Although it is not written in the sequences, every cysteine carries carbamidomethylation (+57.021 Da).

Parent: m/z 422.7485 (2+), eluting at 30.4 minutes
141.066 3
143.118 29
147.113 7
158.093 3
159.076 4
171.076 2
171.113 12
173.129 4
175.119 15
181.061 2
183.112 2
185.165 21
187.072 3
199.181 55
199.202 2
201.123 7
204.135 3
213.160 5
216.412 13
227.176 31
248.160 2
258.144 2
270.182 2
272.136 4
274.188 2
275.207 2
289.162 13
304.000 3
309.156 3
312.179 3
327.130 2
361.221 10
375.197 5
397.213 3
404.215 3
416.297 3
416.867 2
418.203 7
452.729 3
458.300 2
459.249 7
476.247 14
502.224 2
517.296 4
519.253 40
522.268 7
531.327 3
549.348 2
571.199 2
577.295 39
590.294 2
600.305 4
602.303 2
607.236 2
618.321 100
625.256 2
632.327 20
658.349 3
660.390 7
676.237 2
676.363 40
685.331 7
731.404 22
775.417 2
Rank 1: LLVTENR
Probability correct: 99%
Error: +1.2 ppm; Bonds covered: 6 of 6; Protein: CAP-Gly domain containing linker protein 2 (CLIP2, A0AAA9RZZ2); Position in protein: 791-797; Residues the ladder does not order: none
Fragment annotation:
y1-NH3	158.09
VT-CO internal	173.13
y1	175.12
VT-H2O internal	183.11
LV-CO internal	185.17
a2	199.18
VT internal	201.12
LV internal	213.16
b2	227.18
y2-NH3	272.14
y2	289.16
y3	418.20
y4-NH3	502.22
y4	519.25
y5-H2O	600.31
y5	618.32
y6	731.40

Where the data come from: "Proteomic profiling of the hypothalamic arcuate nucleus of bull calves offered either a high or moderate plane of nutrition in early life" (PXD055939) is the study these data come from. Sample source (organism): Bos taurus. Recorded for this sample: material: hypothalamic arcuate nucleus. Peptides were produced with trypsin as the protease. Tandem mass spectra were obtained on Q Exactive HF by means of HCD fragmentation.